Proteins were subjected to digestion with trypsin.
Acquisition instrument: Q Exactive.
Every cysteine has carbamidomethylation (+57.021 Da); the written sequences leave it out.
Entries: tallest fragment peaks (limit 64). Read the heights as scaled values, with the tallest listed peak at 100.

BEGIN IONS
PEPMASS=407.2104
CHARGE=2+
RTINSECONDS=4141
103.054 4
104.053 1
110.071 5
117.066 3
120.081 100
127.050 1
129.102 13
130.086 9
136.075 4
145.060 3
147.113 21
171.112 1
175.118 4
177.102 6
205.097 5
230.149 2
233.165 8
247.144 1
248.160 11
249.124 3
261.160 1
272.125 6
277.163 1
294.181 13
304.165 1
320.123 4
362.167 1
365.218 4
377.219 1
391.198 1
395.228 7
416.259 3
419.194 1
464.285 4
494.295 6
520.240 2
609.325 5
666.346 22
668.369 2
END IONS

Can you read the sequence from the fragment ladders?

Precursor record: m/z 407.2104 | charge 2+ | neutral mass 812.406 Da.

y series, C-terminal residue first, counted from water plus a proton (19.018):
y1 147.113: +128.095 = K
y2 248.160: +101.047 = T
y3 395.228: +147.068 = F
y4 494.295: +99.067 = V
y5 609.325: +115.030 = D
y6 666.346: +57.021 = G
How far from the last y ion to MH+? 147.07 = F

Reading from the N-terminal end, the b series starts at a proton (1.007):
b2 205.097: +204.090 = possibly F + G (order not shown)
b3 320.123: +115.026 = D
b4 419.194: +99.071 = V
What remains between the final b ion and the whole peptide (MH+, less water)? 376.21 = a stretch that the mass alone does not identify

The match is FGDVFTK (calculated mass 812.407 Da).

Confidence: near certain, 99%
Matched peaks:
120.081: immonium F
129.102: y1-H2O
130.086: y1-NH3
147.113: y1
177.102: a2
205.097: b2
230.149: y2-H2O
247.144: VF internal
248.160: y2
249.124: FT internal
272.125: GDV internal
320.123: b3
377.219: y3-H2O
391.198: a4
395.228: y3
419.194: b4
494.295: y4
609.325: y5
666.346: y6